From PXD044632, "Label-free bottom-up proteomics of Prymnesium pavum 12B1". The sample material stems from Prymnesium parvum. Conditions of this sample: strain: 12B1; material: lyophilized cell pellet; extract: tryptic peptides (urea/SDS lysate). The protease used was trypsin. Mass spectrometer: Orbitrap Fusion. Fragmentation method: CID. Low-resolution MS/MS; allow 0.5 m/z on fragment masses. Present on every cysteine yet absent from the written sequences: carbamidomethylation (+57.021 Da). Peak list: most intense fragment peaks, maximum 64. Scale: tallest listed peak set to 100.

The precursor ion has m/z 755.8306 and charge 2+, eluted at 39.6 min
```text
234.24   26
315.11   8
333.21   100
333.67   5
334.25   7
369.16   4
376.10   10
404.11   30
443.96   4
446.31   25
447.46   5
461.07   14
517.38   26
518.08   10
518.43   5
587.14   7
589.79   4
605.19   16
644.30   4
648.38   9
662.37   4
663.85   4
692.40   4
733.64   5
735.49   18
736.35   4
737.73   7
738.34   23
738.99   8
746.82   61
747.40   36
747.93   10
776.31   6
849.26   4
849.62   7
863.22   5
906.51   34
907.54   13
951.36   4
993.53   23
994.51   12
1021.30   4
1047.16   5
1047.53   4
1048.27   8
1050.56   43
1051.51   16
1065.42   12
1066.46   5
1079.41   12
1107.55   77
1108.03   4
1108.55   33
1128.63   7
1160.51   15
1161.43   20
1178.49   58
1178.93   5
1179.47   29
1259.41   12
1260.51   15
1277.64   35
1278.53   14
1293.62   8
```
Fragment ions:
ion	m/z
y2	234.24
b3-H2O	315.11
y3	333.21
a4	376.10
b4	404.11
y4	446.31
y4+i	447.46
b5	461.07
y5	517.38
b6	518.08
b7-H2O	587.14
y13²⁺	589.79
b7	605.19
b8-H2O	644.30
y6	648.38
b8	662.37
y7	735.49
y7+i	736.35
p-H2O²⁺	746.82
b9	776.31
y8	849.62
b10	863.22
y9	906.51
y9+i	907.54
y10	993.53
y10+i	994.51
b12-H2O	1047.53
y11	1050.56
y11+i	1051.51
b12	1065.42
b12+i	1066.46
y12	1107.55
b13-H2O	1160.51
b13-NH3	1161.43
b13 or y13	1178.49
b14-NH3	1260.51
b14	1277.64
b14+i	1278.53
y14	1293.62
Best match: CGDAGGSGNSMAIVSK
Confidence in the match: very high
Modified residues: only the fixed ones | Chemical formula: C58H99N19O24S2 | Calculated monoisotopic mass: 1509.6552 Da | Precursor mass error: -5.6 ppm | Explained intensity: 76% | Backbone bonds with an ion: 13 of 15 | Neutral mass: 1509.647 Da | Residues whose order the peaks leave open: C1-G2, S15-K16